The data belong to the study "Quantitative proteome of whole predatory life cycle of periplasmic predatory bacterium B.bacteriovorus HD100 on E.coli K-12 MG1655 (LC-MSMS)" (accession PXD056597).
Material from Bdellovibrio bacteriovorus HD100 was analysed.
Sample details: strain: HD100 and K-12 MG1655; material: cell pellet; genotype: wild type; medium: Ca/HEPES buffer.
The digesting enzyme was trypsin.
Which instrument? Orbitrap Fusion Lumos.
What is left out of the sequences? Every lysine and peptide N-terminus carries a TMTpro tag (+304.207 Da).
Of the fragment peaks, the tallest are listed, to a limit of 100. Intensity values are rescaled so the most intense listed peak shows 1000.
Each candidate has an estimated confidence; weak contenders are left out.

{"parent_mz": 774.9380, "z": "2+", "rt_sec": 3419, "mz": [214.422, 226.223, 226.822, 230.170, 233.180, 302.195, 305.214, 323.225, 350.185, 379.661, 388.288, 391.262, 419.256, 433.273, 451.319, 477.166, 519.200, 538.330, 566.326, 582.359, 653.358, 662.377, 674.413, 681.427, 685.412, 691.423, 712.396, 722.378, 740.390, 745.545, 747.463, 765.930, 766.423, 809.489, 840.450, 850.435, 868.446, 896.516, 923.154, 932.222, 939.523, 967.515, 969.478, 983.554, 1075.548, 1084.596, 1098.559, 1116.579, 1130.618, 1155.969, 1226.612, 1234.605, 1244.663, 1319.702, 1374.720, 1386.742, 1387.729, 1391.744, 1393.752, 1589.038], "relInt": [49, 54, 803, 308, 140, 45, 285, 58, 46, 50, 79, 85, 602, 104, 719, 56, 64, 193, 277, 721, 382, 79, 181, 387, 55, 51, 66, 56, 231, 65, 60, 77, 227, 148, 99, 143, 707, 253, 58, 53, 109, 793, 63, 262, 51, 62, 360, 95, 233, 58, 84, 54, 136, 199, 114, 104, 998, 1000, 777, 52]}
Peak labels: y1 +K at 451.319 | y2 +M at 582.359 | y3 +V at 681.427 | y4 +Q at 809.489 | y5 +S at 896.516 | y6 +S at 983.554 | y7 +F at 1130.618 | b1 +N at 419.256 | b2 +F at 566.326 | b3 +S at 653.358 | b4 +S at 740.390 | b5 +Q at 868.446 | b6 +V at 967.515 | b7 +M at 1098.559 | b4-H2O at 722.378 | b5-H2O at 850.435 | a1 at 391.262 | a2 at 538.330 | a4 at 712.396 | a5 at 840.450 | a6 at 939.523 | parent-H2O(2+) at 765.930 | parent-NH3(2+) at 766.423 | cleaved tag at 305.214
Top candidate: NFSSQVMK, very strong
Mods: only the fixed ones
Elemental formula: C56[13C]14H115N13[15N]4O19S
Precursor mass error: -0.8 ppm
Backbone bonds with an ion: 7 of 7
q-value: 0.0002
Protein match: Small ribosomal subunit protein bS20 (rpsT, Q6MMZ9)
Location: 53-60
Neutral mass: 1547.861 Da